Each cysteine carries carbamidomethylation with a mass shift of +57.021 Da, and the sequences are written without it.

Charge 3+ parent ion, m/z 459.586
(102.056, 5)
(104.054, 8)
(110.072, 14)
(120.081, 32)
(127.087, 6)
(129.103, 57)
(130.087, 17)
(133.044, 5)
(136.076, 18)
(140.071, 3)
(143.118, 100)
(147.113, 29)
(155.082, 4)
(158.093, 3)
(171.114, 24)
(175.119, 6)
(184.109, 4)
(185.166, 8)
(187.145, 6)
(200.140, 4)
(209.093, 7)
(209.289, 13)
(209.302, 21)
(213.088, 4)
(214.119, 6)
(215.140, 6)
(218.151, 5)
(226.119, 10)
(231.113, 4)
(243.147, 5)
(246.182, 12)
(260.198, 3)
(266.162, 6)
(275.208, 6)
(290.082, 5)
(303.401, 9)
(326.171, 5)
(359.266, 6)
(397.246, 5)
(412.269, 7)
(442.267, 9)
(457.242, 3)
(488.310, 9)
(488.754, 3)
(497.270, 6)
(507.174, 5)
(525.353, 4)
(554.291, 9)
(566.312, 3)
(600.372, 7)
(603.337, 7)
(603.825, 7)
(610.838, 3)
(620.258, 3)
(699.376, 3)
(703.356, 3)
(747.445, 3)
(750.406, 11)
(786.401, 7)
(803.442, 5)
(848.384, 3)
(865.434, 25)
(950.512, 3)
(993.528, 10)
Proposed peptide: GLVNKDFDEIVK
How sure: 99%
Modified residues: none | Formula: C62H101N15O20 | Intensity explained: 60% | Backbone bonds with an ion: 10 of 11 | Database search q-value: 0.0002 | Observed mass: 1375.736 Da | Order taken from the database: G1-L2
Peaks accounted for: 102.056 (immonium E), 120.081 (immonium F), 129.103 (y1-H2O+), 130.087 (y1-NH3+), 143.118 (a2+), 147.113 (y1+), 171.114 (b2+), 214.119 (internal-VN), 243.147 (internal-NK), 246.182 (y2+), 359.266 (y3+), 457.242 (internal-VNKD), 488.310 (y4+), 488.754 (y8-NH3++), 497.270 (y8++), 507.174 (internal-DFDE), 554.291 (y9++), 603.337 (y5+), 603.825 (y10++), 750.406 (y6+), 865.434 (y7+), 993.528 (y8+)

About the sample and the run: Sample source (organism): Drosophila melanogaster. The protease here was trypsin. Ions fragmented via HCD.